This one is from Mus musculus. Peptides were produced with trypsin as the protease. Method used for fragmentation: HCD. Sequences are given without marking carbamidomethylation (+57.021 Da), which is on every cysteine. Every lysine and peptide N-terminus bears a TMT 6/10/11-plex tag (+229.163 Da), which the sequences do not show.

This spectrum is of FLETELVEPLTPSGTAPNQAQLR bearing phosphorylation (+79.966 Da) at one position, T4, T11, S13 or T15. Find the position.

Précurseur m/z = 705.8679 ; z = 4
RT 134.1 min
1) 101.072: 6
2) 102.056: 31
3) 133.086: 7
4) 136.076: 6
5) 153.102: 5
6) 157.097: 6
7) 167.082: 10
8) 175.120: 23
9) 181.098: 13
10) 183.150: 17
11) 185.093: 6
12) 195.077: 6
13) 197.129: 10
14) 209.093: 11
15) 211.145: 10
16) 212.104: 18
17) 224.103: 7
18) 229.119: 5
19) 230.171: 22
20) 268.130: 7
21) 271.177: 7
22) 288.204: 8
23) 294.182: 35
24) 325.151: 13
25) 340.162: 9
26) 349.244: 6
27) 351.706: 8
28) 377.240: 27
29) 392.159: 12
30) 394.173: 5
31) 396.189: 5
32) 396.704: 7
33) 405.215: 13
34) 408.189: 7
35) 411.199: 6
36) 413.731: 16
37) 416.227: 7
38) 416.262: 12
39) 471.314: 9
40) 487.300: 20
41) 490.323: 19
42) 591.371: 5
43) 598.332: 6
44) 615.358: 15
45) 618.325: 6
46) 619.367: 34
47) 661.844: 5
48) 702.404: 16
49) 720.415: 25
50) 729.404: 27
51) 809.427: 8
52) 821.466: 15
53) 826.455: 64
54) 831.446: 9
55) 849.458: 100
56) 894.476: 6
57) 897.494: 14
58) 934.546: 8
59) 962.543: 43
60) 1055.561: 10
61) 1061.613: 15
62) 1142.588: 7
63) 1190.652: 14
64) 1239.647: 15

The fragment evidence, y11 at 1142.588 and y12 at 1239.647, agrees with T11 but not with S13. The ion evidence from y10 at 1055.561, y11 at 1142.588 and y12 at 1239.647 matches a modified T11 and not a modification on T15. A fit to b4 at 720.415, b5 at 849.458 and b6 at 962.543 is obtained with T11 and not with T4. The site turns out to be T11: FLETELVEPLT[Phospho]PSGTAPNQAQLR.

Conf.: 99%
Peak labels: 101.07 = imm. Q | 102.06 = imm. E | 157.10 = internal-PS-CO | 167.08 = internal-PS-H2O | 175.12 = y1 | 183.15 = internal-PL-CO | 185.09 = internal-PS | 211.15 = internal-PL | 212.10 = internal-PN | 229.12 = internal-VE | 230.17 = intact tag | 271.18 = y2-NH3 | 288.20 = y2 | 340.16 = internal-PNQ | 349.24 = a1 | 377.24 = b1 | 392.16 = internal-PLT[Phospho] | 405.22 = y7-NH3++ | 411.20 = internal-APNQ | 413.73 = y7++ | 416.26 = y3 | 487.30 = y4 | 490.32 = b2 | 591.37 = a3 | 598.33 = y5-NH3 | 615.36 = y5 | 619.37 = b3 | 661.84 = y13-H3PO4++ | 702.40 = b4-H2O | 720.42 = b4 | 729.40 = y6 | 809.43 = y7-NH3 | 821.47 = a5 | 826.46 = y7 | 831.45 = b5-H2O | 849.46 = b5 | 897.49 = y8 | 934.55 = a6 | 962.54 = b6 | 1055.56 = y10 | 1061.61 = b7 | 1142.59 = y11 | 1190.65 = b8 | 1239.65 = y12